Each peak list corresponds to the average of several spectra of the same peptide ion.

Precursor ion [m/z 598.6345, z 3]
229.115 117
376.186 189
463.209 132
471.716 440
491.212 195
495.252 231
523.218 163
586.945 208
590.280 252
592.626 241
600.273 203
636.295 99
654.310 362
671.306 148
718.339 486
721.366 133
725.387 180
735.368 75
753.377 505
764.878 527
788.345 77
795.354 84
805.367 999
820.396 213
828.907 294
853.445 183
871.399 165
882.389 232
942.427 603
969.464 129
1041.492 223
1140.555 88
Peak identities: 376.186 is y3; 471.716 is y8++; 491.212 is y4; 495.252 is b9++; 523.218 is b5-H2O; 590.280 is y5; 592.626 is p-H2O+++; 636.295 is b6-H2O; 654.310 is b6; 718.339 is y6; 721.366 is y13++; 725.387 is a7; 735.368 is b7-H2O; 753.377 is b7; 764.878 is y14++; 788.345 is y7-NH3; 805.367 is y7; 820.396 is y15-NH3++; 828.907 is y15++; 942.427 is y8; 1041.492 is y9; 1140.555 is y10
Top candidate: HQSSTLVVHSQVDNSR
Chance of being right: 99%
Mods: none
Formula: C73H120N26O27
Intensity explained: 80%
Backbone bonds with an ion: 11 of 15

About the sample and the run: This one is from Zea mays. Note that fragmentation was by CID.